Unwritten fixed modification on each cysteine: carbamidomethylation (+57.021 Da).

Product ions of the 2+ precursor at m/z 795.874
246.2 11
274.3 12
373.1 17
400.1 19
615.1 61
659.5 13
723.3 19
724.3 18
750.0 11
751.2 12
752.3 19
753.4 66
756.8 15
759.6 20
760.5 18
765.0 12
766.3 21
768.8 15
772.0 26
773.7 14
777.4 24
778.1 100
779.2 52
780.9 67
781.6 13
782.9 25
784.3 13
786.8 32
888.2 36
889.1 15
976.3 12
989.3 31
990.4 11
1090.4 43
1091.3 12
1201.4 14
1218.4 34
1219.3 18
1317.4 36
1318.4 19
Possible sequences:
1. CIVQTTSWSQCSK(+6) - 99%
Chemical formula: C59[13C]6H105N19O23S2
Matched intensity: 41%
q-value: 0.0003
Source protein: CCN family member 1 (Ccn1, P18406)
Protein positions: 227-239
Observed mass: 1589.733 Da
Order taken from the database: C1-I2, S7-W8, S9-Q10, C11-K13
Labelled peaks: 373.1 (b(3)), 400.1 (y(3)), 615.1 (y(5)), 659.5 (y(11)²⁺), 786.8 (parent-H2O²⁺), 888.2 (y(7)), 889.1 (y(7) iso1), 976.3 (b(8)), 989.3 (y(8)), 990.4 (y(8) iso1), 1090.4 (y(9)), 1091.3 (y(9) iso1), 1201.4 (y(10)-NH3), 1218.4 (y(10)), 1219.3 (y(10) iso1), 1317.4 (y(11)), 1318.4 (y(11) iso1)

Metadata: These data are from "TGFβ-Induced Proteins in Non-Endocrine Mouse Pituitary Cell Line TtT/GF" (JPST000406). The sample is from Mus musculus. Sample conditions: strain: TtT/GF; material: cultured cells; silac mix: vehicle (light) and SB431542 TGFβ receptor I inhibitor (heavy); fraction: fraction 17. Proteolysis was carried out with trypsin. The measurements were made on LTQ Orbitrap. Expect fragment mass errors of up to 0.5 m/z.